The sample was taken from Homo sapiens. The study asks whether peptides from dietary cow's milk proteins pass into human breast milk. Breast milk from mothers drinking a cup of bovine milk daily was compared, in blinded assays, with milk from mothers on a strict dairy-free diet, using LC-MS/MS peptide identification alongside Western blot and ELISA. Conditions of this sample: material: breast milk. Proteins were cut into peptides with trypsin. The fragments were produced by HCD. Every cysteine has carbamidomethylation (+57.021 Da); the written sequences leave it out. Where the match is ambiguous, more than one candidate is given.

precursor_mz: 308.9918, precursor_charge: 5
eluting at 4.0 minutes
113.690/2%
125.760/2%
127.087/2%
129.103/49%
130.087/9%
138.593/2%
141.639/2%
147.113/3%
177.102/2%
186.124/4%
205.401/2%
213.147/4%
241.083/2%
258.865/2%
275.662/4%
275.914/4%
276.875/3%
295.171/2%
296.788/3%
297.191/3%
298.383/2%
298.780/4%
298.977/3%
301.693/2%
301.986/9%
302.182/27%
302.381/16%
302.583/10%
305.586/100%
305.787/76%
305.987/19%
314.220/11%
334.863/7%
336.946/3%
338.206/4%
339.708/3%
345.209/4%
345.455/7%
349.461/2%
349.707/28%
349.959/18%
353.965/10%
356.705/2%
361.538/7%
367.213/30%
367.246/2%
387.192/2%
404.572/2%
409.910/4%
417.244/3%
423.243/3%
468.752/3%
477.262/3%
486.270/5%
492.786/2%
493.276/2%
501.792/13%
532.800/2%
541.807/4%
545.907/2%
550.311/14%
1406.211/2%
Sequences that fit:
1. KKGKPGKRKEQEK (confidence 0.90)
Theoretical neutral mass: 1539.9209 Da | Share of listed intensity explained: 62% | Backbone bonds with an ion: 5 of 12 | Observed mass: 1539.923 Da | Order taken from the database: G6-E12
What each peak is: b2^2 at 129.103, y1-NH3 at 130.087, y1 at 147.113, int KG at 186.124, b4-NH3^2 at 213.147, b3-NH3 at 297.191, p-NH3^5 at 305.586, p-NH3^5 isotope at 305.787, p-NH3^5 2nd isotope at 305.987, b3 at 314.220, y8^3 at 334.863, y9^3 at 367.213, y3-NH3 at 387.192, y10^3 at 409.910, y8-H2O^2 at 492.786, y8-NH3^2 at 493.276, y8^2 at 501.792, y9-NH3^2 at 541.807, y9^2 at 550.311